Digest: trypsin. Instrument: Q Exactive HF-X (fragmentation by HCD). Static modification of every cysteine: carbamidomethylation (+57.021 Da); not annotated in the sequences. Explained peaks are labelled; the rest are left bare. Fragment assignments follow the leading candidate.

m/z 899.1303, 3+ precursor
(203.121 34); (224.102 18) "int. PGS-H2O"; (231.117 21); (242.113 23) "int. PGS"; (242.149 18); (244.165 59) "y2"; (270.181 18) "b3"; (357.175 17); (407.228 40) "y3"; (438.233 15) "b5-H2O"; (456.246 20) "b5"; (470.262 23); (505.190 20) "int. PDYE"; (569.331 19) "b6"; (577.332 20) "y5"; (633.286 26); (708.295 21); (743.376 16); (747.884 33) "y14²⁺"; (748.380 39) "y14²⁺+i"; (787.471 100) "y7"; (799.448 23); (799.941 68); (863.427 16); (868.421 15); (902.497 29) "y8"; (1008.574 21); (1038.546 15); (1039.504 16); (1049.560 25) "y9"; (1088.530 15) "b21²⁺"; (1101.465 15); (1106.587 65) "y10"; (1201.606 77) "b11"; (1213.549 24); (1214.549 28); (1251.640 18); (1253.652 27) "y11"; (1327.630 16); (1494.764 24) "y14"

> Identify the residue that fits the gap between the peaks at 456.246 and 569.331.
Gap: 113.085 | Match: leucine or isoleucine (L/I) | Residue mass: 113.084

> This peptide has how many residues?
It has 25 residues.

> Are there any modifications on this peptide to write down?
Modifications to report: none.

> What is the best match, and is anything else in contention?
  LGVADLKPDYEPGSFGFDPLGLYPK, 0.98

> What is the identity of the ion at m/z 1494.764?
Assignment for m/z 1494.764: y14, i.e. the last 14 residues (PGSFGFDPLGLYPK), charge 1+.

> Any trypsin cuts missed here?
Zero missed sites.

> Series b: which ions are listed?
b3, b5, b6, b11 and b21.

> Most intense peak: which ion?
The ion y7 gives the peak at m/z 787.471; it corresponds to the last 7 residues (PLGLYPK), charge 1+.